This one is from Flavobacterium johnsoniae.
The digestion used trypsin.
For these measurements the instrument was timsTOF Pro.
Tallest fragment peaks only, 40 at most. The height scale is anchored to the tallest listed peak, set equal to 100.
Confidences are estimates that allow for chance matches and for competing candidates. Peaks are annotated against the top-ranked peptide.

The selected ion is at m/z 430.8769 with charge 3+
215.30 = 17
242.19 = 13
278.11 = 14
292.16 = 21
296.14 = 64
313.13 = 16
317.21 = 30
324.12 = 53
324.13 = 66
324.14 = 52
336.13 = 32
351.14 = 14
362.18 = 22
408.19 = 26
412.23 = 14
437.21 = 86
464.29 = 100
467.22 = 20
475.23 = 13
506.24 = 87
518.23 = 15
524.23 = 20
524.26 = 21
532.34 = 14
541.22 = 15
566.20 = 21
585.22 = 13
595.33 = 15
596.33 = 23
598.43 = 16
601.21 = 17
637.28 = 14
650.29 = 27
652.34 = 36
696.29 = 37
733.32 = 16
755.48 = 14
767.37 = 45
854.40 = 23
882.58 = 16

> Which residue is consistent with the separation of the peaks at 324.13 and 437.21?
It works out to 113.08, which fits leucine or isoleucine (L/I) (residue mass 113.08).

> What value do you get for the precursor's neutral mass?
The neutral mass is 1289.609 Da, from (m/z − 1.00728) × 3.

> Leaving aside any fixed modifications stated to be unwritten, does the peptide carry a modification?
Yes. Reportable: deamidation on N6.

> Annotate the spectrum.
y3: 317.21
y4: 464.29
y5: 595.33
y6: 652.34
y7: 767.37
y8: 854.40
b3: 324.13
b4: 437.21
b7: 696.29
y2-H2O: 242.19
b5-H2O: 506.24
a3: 296.14
internal GMF: 336.13

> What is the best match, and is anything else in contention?
GHELSN(+0.98)GMFGIK
Confidence: near certain

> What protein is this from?
Large ribosomal subunit protein uL16 (rplP, A5FMZ3), residues 24 to 35.

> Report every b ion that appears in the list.
b3, b4 and b7.